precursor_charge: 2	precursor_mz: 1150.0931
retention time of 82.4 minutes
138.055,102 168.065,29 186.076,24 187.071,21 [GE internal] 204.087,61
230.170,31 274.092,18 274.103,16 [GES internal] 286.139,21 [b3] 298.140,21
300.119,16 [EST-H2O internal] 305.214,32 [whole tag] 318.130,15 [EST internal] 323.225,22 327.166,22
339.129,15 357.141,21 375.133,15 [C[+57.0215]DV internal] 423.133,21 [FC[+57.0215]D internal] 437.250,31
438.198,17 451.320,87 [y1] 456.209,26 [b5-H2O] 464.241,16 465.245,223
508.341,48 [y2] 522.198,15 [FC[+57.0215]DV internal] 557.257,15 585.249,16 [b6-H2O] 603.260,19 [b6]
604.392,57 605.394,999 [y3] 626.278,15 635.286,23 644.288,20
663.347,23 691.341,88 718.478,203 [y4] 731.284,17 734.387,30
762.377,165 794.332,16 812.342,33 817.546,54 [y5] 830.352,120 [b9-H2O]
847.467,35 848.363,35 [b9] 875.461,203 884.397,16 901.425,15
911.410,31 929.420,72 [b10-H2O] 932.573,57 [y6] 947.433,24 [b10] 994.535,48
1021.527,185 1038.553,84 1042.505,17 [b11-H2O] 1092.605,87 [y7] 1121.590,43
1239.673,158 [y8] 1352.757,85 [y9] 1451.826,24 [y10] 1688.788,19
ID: VGESTESGTVIFC[+57.0215]DVLPGK[+304.2071]
Conf.: high, 99%
Elemental formula: C94[13C]7H164N22[15N]2O34S; Precursor mass error: -0.9 ppm; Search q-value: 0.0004; Protein match: Ubiquitin carboxyl-terminal hydrolase CYLD (Cyld, Q66H62); Position in protein: 240-258; Precursor neutral mass: 2298.172 Da; Residues the ladder does not order: V1-E3, S4-E6, S7-T9

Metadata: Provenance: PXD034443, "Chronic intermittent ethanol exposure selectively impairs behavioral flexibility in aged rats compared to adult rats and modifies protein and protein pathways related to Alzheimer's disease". Species sampled: Rattus norvegicus. Sample details: material: hippocampus; time: young adult (8 weeks old at start); tmt mix: ethanol gavage and water gavage rats; fraction: 19. Digestion was done with trypsin. Instrument = Q Exactive HF.